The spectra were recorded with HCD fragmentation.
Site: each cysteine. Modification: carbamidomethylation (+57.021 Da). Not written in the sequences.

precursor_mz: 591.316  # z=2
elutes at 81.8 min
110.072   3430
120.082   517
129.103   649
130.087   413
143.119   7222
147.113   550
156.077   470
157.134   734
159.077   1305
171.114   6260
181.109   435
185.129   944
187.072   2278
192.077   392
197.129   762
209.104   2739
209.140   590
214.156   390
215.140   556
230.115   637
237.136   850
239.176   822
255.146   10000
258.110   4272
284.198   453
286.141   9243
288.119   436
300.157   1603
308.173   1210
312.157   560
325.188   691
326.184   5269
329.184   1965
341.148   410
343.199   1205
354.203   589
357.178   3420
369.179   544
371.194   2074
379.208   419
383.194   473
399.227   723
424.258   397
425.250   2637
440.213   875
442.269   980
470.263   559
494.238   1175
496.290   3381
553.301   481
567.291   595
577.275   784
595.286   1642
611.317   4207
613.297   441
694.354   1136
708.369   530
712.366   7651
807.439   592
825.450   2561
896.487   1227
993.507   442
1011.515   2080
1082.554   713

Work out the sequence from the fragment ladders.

In neutral form, the 2+ precursor at m/z 591.316 has a mass of 1180.617 Da.

The y-ion series, read from the C-terminus, with a start of 19.018 (water plus a proton):
y2 255.146: +236.128 = a gap (could be H + V, in either order)
y3 326.184: +71.038 = A
y4 425.250: +99.066 = V
y5 496.290: +71.040 = A
y6 611.317: +115.027 = perhaps D
y7 712.366: +101.049 = T
y8 825.450: +113.084 = L/I
y9 896.487: +71.037 = A
y10 1011.515: +115.028 = D
y11 1082.554: +71.039 = A
Last y ion to whole peptide (MH+): 99.07 = V

b ions: N-terminus first, starting mass one proton (1.007):
b2 171.114: +170.107 = a gap (could be A + V, or G + L/I, in either order)
b3 286.141: +115.027 = D
b4 357.178: +71.037 = A
b5 470.263: +113.085 = L/I

So far the sequence reads VADALT[115.027]AVA[236.128], with masses in place of the unread parts. Mass does not tell L from I, so L stands for either.

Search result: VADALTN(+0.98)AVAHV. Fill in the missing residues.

- N(+0.98): calculated 115.027, observed 115.027
- HV: calculated 236.127, observed 236.128
Whole peptide: calculated 1180.609 Da, measured 1180.617.

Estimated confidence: confident
Assignments:
110.072,immonium H
143.119,a2+
157.134,AL-CO internal
159.077,AD-CO internal
171.114,b2+
181.109,AH-CO internal
185.129,AL internal
187.072,AD internal
197.129,LT-H2O internal
209.104,AH internal
215.140,LT internal
237.136,y2-H2O+
255.146,y2+
258.110,ADA internal
286.141,b3+
288.119,TN(+0.98)A internal
300.157,DAL internal
308.173,y3-H2O+
326.184,y3+
329.184,a4+
357.178,b4+
371.194,ADAL internal
379.208,AVAH internal
425.250,y4+
442.269,a5+
470.263,b5+
496.290,y5+
553.301,b6-H2O+
611.317,y6+
694.354,y7-H2O+
712.366,y7+
807.439,y8-H2O+
825.450,y8+
896.487,y9+
993.507,y10-H2O+
1011.515,y10+
1082.554,y11+